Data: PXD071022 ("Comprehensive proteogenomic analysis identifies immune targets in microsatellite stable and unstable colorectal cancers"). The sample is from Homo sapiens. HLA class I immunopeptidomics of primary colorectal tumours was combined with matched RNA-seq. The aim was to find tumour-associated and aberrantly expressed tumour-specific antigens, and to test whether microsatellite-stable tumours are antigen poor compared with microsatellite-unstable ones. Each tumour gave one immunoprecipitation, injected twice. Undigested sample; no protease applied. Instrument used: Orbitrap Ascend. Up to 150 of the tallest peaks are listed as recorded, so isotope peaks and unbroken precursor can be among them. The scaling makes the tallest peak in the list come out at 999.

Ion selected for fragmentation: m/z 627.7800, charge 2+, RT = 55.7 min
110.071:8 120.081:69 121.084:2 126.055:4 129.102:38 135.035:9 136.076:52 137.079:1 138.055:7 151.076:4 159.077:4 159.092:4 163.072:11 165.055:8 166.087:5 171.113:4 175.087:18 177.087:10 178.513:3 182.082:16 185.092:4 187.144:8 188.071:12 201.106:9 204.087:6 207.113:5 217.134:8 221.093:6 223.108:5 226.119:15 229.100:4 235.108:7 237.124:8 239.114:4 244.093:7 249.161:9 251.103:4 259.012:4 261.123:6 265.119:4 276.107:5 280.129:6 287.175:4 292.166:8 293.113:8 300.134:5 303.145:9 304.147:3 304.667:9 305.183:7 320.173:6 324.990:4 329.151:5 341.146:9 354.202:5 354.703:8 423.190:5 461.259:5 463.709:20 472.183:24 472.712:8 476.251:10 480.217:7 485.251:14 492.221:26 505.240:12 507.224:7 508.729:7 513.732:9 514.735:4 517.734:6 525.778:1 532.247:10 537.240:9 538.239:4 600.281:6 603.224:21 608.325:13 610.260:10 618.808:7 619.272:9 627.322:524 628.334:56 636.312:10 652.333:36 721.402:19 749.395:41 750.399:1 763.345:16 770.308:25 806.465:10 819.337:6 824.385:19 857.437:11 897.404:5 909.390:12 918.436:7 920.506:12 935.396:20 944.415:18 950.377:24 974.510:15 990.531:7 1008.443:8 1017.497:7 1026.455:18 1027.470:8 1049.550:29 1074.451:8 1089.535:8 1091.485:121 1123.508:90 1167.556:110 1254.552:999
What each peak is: 182.082 [y1] | 329.151 [y2] | 485.251 [y3] | 600.281 [y4] | 763.345 [y5] | 935.396 [y7] | 1091.485 [y8] | 320.173 [b2] | 492.221 [b4] | 770.308 [b6] | 463.709 [b7++] | 537.240 [b8++] | 1074.451 [y8-NH3] | 303.145 [b2-NH3] | 909.390 [b7-NH3] | 619.272 [precursor-NH3++] | 1254.552 [precursor] | 120.081 [F immonium] | 136.076 [Y immonium] | 121.084 [F immonium iso1] | 137.079 [Y immonium iso1] | 304.147 [b2-NH3 iso1]
Candidate peptides:
1. YRGDYDRFY - 99%
Modified residues: none; Theoretical neutral mass: 1253.5465 Da; Matched intensity: 47%; Bond coverage: 7 of 8; Residues the ladder does not order: G3-D4